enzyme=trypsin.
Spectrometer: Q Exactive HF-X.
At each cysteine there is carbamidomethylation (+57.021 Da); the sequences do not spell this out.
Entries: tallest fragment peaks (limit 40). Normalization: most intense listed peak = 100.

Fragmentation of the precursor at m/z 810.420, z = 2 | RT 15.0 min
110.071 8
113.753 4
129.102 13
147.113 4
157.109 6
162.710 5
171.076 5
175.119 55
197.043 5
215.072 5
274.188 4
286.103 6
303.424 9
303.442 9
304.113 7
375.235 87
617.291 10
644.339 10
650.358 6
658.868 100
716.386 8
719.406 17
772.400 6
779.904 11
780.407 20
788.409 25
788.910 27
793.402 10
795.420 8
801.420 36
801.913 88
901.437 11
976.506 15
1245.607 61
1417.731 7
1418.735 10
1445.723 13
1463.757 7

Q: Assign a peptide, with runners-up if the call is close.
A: STDALRQEKTDTVR
Reliability: 99%

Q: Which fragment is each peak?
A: 157.109 y1-H2O | 171.076 b2-H2O | 175.119 y1 | 274.188 y2 | 286.103 b3-H2O | 304.113 b3 | 375.235 y3 | 644.339 b6 | 650.358 y11-NH3++ | 658.868 y11++ | 716.386 y12++ | 719.406 y6 | 772.400 b7 | 801.420 prec-H2O++ | 801.913 prec-NH3++ | 901.437 b8 | 976.506 y8 | 1245.607 b11 | 1417.731 a13 | 1418.735 a13 M+1 | 1445.723 b13

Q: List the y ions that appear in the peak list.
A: y1, y2, y3, y6, y8, y11 and y12.

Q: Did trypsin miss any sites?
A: No cut occurred after R6 and K9, so the count is 2.